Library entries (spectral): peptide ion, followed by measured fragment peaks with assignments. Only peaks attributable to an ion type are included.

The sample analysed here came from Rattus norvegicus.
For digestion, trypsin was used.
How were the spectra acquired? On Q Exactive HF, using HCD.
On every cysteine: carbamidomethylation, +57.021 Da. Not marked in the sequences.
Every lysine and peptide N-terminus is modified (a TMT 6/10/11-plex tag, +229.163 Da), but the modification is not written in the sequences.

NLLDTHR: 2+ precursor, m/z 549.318
110.072 / 720 "H immonium"
112.087 / 99 "R-NH3 immonium"
157.109 / 35 "y1-H2O"
158.093 / 107 "y1-NH3"
175.119 / 999 "y1"
230.171 / 545 "tag ion"
239.114 / 75 "internal-TH"
295.154 / 42 "y2-NH3"
312.178 / 55 "y2"
344.215 / 211 "b1"
395.212 / 43 "y3-H2O"
396.196 / 54 "y3-NH3"
413.226 / 880 "y3"
429.300 / 51 "a2"
457.299 / 150 "b2"
462.262 / 40 "b6²⁺"
540.308 / 173 "precursor-H2O²⁺"
540.805 / 272 "precursor-NH3²⁺"
570.381 / 110 "b3"
641.332 / 47 "y5"
685.410 / 915 "b4"
754.414 / 82 "y6"
758.457 / 35 "a5"
768.442 / 54 "b5-H2O"
786.461 / 218 "b5"
895.525 / 47 "a6"
923.501 / 123 "b6"
Probability correct: 95%

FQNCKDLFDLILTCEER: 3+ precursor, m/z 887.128
120.081 / 123 "F immonium"
175.120 / 464 "y1"
230.170 / 645 "tag ion"
304.162 / 376 "y2"
377.239 / 123 "b1"
505.301 / 96 "b2"
568.818 / 111 "b5²⁺"
619.346 / 57 "b3"
626.333 / 801 "b6²⁺"
682.873 / 219 "b7²⁺"
694.276 / 162 "y5"
756.407 / 196 "b8²⁺"
807.355 / 157 "y6"
813.924 / 999 "b9²⁺"
870.459 / 330 "b10²⁺"
881.122 / 112 "precursor-H2O³⁺"
881.453 / 608 "precursor-NH3³⁺"
920.455 / 145 "y7"
927.008 / 353 "b11²⁺"
983.550 / 175 "b12²⁺"
1021.013 / 51 "y14²⁺"
1033.538 / 448 "y8"
1034.060 / 81 "b13²⁺"
1078.047 / 66 "y15²⁺"
1148.563 / 127 "y9"
1178.609 / 130 "b15²⁺"
1295.628 / 105 "y10"
1408.717 / 170 "y11"
Probability correct: 99%

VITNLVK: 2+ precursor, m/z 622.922
230.171 / 999 "tag ion"
301.243 / 299 "a1"
329.239 / 530 "b1"
376.276 / 641 "y1"
414.330 / 43 "a2"
442.324 / 277 "b2"
475.346 / 168 "y2"
543.373 / 94 "b3"
588.430 / 64 "y3"
613.911 / 52 "precursor-H2O²⁺"
614.416 / 136 "precursor-NH3²⁺"
657.417 / 168 "b4"
702.478 / 125 "y4"
770.501 / 190 "b5"
803.523 / 233 "y5"
869.568 / 118 "b6"
916.602 / 307 "y6"
Probability correct: 99%

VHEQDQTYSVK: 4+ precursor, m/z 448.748
101.071 / 37 "Q immonium"
102.055 / 50 "E immonium"
110.072 / 999 "H immonium"
136.076 / 400 "Y immonium"
230.171 / 548 "tag ion"
329.240 / 37 "b1"
362.204 / 69 "b4²⁺"
376.276 / 610 "y1"
419.717 / 164 "b5²⁺"
466.298 / 60 "b2"
475.346 / 132 "y2"
483.746 / 150 "b6²⁺"
525.262 / 166 "b7-H2O²⁺"
534.268 / 48 "b7²⁺"
562.378 / 192 "y3"
723.400 / 30 "b4"
838.423 / 60 "b5"
Probability correct: 99%